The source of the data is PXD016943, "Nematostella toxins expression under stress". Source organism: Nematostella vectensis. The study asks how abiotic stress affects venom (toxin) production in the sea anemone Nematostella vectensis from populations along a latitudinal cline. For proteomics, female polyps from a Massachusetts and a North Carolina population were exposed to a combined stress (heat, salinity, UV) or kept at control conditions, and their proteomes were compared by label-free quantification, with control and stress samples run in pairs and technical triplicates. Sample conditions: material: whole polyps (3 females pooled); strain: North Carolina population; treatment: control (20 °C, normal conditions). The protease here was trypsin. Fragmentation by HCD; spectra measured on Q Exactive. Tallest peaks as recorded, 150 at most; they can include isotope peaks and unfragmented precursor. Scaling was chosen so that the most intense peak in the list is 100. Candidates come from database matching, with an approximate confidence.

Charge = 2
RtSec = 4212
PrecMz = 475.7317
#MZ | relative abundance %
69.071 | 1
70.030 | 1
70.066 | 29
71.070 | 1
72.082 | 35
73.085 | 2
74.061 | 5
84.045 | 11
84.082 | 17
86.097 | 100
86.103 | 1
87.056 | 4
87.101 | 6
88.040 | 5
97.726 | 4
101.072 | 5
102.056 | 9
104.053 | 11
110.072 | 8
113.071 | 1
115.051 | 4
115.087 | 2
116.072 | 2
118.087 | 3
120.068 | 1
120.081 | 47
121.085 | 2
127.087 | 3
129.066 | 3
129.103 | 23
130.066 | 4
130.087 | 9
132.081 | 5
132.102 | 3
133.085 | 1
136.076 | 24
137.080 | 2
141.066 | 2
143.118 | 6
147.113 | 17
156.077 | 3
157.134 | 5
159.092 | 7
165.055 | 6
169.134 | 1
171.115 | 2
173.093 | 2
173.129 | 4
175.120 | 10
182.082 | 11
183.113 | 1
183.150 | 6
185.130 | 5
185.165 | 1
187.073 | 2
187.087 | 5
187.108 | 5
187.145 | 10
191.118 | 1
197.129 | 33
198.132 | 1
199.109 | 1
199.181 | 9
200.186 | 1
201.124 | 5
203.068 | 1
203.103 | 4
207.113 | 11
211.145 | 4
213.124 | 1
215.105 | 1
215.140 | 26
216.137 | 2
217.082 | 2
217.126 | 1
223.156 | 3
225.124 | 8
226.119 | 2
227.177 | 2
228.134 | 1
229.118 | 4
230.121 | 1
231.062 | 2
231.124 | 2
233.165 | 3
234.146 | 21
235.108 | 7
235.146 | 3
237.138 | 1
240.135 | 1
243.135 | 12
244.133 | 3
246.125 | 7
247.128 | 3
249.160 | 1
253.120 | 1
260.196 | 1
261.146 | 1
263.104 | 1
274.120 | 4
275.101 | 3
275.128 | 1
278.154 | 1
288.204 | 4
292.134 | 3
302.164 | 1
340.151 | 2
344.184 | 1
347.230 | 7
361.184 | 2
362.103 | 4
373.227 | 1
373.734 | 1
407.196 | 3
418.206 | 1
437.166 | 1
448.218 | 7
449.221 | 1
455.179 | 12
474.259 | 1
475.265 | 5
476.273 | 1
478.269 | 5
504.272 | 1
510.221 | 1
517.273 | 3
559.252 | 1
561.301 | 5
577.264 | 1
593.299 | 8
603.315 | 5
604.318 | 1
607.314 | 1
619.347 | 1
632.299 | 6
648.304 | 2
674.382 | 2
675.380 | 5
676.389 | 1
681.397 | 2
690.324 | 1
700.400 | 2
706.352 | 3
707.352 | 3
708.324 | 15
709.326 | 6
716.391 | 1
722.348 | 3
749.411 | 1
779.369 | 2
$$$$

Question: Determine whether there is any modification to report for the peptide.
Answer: No, none.

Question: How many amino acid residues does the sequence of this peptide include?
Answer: 8 residues in total.

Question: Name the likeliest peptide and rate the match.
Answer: ELDDMLSK [0.99]

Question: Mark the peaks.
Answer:
86.097	imm(L/I)
215.140	a2
129.103	y1-H2O
234.146	y2
84.082	imm(K-NH3)
147.113	y1
708.324	y6
455.179	b4-H2O
243.135	b2
104.053	imm(M)
84.045	imm(E-H2O)
102.056	a1
130.087	y1-NH3
225.124	b2-H2O
593.299	y5
347.230	y3
87.101	imm(L/I) isotope
709.326	y6 isotope
478.269	y4
88.040	imm(D)
362.103	internal DDM
235.146	y2 isotope
216.137	y2-H2O
340.151	b3-H2O
231.124	y4-NH3++

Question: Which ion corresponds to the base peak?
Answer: The ion imm(L/I) gives the peak at m/z 86.097; it corresponds to the immonium ion of leucine or isoleucine.

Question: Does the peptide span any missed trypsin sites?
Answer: The peptide contains none.

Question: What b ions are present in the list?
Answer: b2.

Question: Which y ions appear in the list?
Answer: y1, y2, y3, y4, y5 and y6.